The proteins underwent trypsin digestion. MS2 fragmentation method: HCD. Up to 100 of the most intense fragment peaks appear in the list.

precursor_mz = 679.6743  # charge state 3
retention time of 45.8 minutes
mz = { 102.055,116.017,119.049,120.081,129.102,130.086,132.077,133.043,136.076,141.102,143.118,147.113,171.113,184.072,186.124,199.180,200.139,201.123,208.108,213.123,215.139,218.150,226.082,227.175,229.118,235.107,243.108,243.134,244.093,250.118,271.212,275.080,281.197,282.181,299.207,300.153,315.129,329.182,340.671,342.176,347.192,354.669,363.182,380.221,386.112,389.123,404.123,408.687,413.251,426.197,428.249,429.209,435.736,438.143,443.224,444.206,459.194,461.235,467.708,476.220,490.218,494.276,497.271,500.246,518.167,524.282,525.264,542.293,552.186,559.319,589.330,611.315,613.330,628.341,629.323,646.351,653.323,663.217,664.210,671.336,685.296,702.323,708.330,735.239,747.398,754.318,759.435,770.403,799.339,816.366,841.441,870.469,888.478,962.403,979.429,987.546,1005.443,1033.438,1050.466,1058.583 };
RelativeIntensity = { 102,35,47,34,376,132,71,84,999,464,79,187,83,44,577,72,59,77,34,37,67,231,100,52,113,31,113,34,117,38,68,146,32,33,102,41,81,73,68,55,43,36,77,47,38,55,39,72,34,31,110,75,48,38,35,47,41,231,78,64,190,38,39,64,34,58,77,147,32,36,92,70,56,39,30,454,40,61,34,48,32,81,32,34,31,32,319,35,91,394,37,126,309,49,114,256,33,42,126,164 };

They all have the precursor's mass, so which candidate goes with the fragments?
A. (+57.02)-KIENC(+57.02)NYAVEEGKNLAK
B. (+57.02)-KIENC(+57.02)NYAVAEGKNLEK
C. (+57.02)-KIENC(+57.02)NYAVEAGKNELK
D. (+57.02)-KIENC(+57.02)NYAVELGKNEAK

Option: D; peptide: (+57.02)-KIENC(+57.02)NYAVELGKNEAK. Match counts for b and y ions: 18 for A, 15 for B, 17 for C and 22 for D.

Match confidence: 90%
Peak identities: y1 (147.113), y2 (218.150), y3 (347.192), y4 (461.235), y5 (589.330), y6 (646.351), y7 (759.435), y7²⁺ (380.221), y8 (888.478), y9 (987.546), y9²⁺ (494.276), y10 (1058.583), b1 (186.124), b2 (299.207), b3 (428.249), b4 (542.293), b5 (702.323), b6 (816.366), b6²⁺ (408.687), b7 (979.429), b7²⁺ (490.218), b8 (1050.466), y1-H2O (129.102), y1-NH3 (130.086), y2-H2O (200.139), y2-NH3 (201.123), y3-H2O (329.182), y4-H2O (443.224), y4-NH3 (444.206), y6-H2O (628.341), y6-NH3 (629.323), y8-H2O (870.469), y8-H2O²⁺ (435.736), b2-H2O (281.197), b2-NH3 (282.181), b2-H2O²⁺ (141.102), b4-H2O (524.282), b4-NH3 (525.264), b5-NH3 (685.296), b6-NH3 (799.339), b7-NH3 (962.403), b8-NH3 (1033.438), a2 (271.212), internal AV-CO (143.118), internal AV (171.113), internal IE-CO (215.139), internal EN-H2O (226.082), internal VE (229.118), internal YA (235.107), internal IE (243.134), internal EN (244.093), internal NC(+57.02) (275.080), internal AVE (300.153), internal NEA (315.129), internal ENC(+57.02)-H2O (386.112), internal NC(+57.02)N (389.123), internal ENC(+57.02) (404.123), internal LGKN (413.251), internal GKNE (429.209), internal C(+57.02)NY (438.143), internal ENC(+57.02)N (518.167), internal NC(+57.02)NY (552.186), immonium E (102.055), immonium C(cam) (133.043), immonium Y (136.076)